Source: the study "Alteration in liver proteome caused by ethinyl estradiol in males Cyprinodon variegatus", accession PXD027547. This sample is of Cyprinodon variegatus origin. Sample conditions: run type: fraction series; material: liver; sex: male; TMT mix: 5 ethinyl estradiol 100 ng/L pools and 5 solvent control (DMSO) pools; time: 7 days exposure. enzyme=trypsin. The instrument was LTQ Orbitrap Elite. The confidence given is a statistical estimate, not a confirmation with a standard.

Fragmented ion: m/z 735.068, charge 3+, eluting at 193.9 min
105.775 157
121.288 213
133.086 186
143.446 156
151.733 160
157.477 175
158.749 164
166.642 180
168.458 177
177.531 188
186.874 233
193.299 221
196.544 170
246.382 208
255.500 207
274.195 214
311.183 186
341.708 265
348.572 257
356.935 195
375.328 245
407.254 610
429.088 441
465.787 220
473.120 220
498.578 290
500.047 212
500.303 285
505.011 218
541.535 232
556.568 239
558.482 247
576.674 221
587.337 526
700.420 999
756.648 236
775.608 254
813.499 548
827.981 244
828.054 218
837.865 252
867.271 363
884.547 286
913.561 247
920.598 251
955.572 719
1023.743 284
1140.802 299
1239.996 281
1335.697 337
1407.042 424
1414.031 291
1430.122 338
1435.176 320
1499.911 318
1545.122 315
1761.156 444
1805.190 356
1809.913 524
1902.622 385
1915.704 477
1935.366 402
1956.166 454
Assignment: [TMT6plex]-QAASLLAAYANAAGLGSTQVP, probable
Theoretical neutral mass: 2202.1847 Da
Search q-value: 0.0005
Taxon: Cyprinodon variegatus
Neutral mass: 2202.182 Da
Explained peaks: 500.303 b3, 587.337 b4, 700.420 b5, 813.499 b6, 884.547 b7, 955.572 b8